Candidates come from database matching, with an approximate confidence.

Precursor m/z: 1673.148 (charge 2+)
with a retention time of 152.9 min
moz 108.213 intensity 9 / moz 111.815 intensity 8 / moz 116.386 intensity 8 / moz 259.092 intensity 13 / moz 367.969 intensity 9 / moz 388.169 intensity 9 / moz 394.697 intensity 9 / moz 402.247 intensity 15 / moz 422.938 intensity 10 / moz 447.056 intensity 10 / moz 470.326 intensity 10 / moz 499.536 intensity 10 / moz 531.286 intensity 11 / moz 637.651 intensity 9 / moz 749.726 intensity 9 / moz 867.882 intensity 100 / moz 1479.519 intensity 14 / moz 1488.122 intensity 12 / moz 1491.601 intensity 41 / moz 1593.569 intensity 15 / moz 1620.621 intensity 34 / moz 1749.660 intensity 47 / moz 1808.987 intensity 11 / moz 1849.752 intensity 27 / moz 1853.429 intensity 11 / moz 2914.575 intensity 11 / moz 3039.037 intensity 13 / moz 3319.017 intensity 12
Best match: EEIQDEEDDDDYVEEGEEEEEEEEGGLR via the M+1 peak
ID confidence: low
Observed mass: 3344.281 Da (M+1 peak)
Matched peaks: b2 = 259.09 | y4 = 402.25 | y5 = 531.29 | b12-NH3 = 1479.52 | y13 = 1491.60 | y14 = 1620.62 | y15 = 1749.66 | b26-H2O = 3039.04

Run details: The biological source of the sample is Homo sapiens. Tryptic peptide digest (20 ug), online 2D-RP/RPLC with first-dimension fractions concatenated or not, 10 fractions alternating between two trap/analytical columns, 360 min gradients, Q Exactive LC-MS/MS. Recorded for this sample: fraction: 02. Protease for the digest: trypsin. The fragmentation method was HCD.